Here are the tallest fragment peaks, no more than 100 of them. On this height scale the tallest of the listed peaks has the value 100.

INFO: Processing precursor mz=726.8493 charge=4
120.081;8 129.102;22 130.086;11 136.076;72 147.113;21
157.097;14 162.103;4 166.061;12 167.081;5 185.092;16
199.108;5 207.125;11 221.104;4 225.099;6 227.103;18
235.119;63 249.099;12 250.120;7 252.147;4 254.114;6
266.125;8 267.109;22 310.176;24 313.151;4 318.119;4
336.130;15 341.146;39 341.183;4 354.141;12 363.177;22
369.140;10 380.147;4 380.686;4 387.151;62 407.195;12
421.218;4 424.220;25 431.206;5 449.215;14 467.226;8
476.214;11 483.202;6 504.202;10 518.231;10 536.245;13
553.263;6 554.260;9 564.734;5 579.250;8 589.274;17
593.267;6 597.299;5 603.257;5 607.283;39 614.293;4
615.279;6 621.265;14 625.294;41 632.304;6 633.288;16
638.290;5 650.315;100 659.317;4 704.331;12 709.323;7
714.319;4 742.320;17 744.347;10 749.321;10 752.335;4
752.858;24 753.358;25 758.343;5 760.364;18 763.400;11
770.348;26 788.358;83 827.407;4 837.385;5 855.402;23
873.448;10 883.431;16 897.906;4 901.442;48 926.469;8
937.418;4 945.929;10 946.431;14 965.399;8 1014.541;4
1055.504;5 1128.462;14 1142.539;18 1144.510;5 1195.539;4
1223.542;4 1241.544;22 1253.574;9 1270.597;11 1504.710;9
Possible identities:
1. EHSLSAYLIPSSDPHQSEYLPENYK [confident]
Molecular formula: C130H190N32O44
Error: +2.3 ppm
Bond coverage: 20 of 24
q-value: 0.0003
Protein match: Peptidase, M24 family protein (TDE_1482, Q73MM6)
Position in protein: 16-40
Taxon: Treponema denticola
Precursor neutral mass: 2903.368 Da
Order taken from the database: E1-H2, P10-D13
Assigned peaks: 147.113 is y1; 310.176 is y2; 424.220 is y3; 553.263 is y4; 650.315 is y5; 763.400 is y6; 926.469 is y7; 1055.504 is y8; 1142.539 is y9; 1270.597 is y10; 704.331 is y11 2+; 1504.710 is y12; 752.858 is y12 2+; 945.929 is y16 2+; 267.109 is b2; 354.141 is b3; 467.226 is b4; 554.260 is b5; 625.294 is b6; 313.151 is b6 2+; 788.358 is b7; 901.442 is b8; 129.102 is y1-H2O; 130.086 is y1-NH3; 407.195 is y3-NH3; 632.304 is y5-H2O; 633.288 is y5-NH3; 1253.574 is y10-NH3; 744.347 is y12-NH3 2+; 937.418 is y16-NH3 2+; 249.099 is b2-H2O; 336.130 is b3-H2O; 449.215 is b4-H2O; 536.245 is b5-H2O; 607.283 is b6-H2O; 770.348 is b7-H2O; 883.431 is b8-H2O; 597.299 is a6; 760.364 is a7; 873.448 is a8; 157.097 is PS-CO internal; 167.081 is PS-H2O internal; 185.092 is PS internal; 199.108 is PE-CO internal; 207.125 is PH-CO internal; 225.099 is HS internal; 227.103 is PE internal; 235.119 is PH internal; 266.125 is HQ internal; 341.146 is PEN internal; 363.177 is PHQ internal; 380.147 is SEY internal; 387.151 is PSSD internal; 579.250 is PHQSE internal; 621.265 is PSSDPH internal; 742.320 is PHQSEY internal; 136.076 is immonium Y; 753.358 is y12 2+ M+1; 946.431 is y16 2+ M+1

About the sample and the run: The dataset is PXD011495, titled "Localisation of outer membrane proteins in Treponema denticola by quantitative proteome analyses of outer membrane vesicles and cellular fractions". Origin (species): Treponema denticola ATCC 35405. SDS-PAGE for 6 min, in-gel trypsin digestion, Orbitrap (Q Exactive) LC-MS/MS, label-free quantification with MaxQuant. Experimental condition: strain: ATCC 35405. Digested with trypsin. Fragment spectra were generated by HCD and measured on Q Exactive.